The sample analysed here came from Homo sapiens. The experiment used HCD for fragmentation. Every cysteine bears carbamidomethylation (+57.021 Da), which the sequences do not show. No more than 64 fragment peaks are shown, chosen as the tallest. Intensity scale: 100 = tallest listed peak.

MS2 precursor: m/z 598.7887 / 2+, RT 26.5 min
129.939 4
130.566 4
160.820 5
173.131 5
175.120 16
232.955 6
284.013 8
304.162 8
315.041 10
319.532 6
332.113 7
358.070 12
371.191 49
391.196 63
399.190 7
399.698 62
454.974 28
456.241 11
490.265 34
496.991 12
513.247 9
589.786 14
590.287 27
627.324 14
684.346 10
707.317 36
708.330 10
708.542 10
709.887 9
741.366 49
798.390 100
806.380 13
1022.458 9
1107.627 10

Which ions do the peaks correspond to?
y1 175.120, y2 304.162, y3 391.196, y4 490.265, y5 627.324, y6 684.346, y7 741.366, y7^2 371.191, y8 798.390, y8^2 399.698, y9^2 456.241, b4 399.190, b8 707.317, b9 806.380, b11 1022.458, p-H2O^2 589.786

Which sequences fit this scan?
(pyro)-QSSLGGGHVSER
Probability correct: 0.99

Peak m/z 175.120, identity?
What appears at m/z 175.120 is y1, namely the last residue (R), charge 1+.

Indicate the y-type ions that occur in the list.
y1, y2, y3, y4, y5, y6, y7, y8 and y9.